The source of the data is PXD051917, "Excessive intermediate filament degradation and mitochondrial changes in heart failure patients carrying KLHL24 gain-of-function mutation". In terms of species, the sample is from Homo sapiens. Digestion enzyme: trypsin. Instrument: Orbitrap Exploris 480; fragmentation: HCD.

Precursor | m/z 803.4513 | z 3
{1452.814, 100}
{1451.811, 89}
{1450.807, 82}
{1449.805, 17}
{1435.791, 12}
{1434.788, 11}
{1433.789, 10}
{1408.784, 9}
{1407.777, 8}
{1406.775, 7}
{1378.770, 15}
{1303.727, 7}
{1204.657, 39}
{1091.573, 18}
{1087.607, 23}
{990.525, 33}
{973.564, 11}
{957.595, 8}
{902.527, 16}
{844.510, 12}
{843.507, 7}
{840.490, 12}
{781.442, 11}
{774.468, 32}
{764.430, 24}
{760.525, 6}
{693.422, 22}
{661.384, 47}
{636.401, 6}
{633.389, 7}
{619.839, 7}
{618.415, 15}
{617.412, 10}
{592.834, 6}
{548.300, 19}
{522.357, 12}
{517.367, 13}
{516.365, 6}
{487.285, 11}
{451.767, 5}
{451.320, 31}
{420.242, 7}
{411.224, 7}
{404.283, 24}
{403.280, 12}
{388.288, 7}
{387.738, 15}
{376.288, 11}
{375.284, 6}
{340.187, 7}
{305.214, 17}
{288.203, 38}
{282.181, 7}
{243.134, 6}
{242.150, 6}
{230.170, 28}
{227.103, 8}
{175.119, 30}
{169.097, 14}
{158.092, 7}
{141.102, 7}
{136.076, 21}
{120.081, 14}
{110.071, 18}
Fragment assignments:
imm F: 120.081
int. PAL: 282.181
intact tag: 305.214
int. PALE: 411.224
b1: 420.242
y1: 451.320
y2: 522.357
b2: 548.300
a3: 633.389
y3: 636.401
b3: 661.384
y4: 693.422
b4: 774.468
y5: 840.490
b5: 902.527
b6: 973.564
b7: 1087.607
y10-H2O: 1303.727
y11: 1435.791
Putative IDs:
  [+304.2071]-DQIIQANPALEAFGNAK[+304.2071] [99%]
Modified residues: a TMTpro tag on the N-terminus and a TMTpro tag on K17
Cleavages seen: 12 of 16
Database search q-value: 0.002
Observed mass: 2407.332 Da
Cleavage: one end was not made by the enzyme
Order not fixed by the main ion series: P8-A12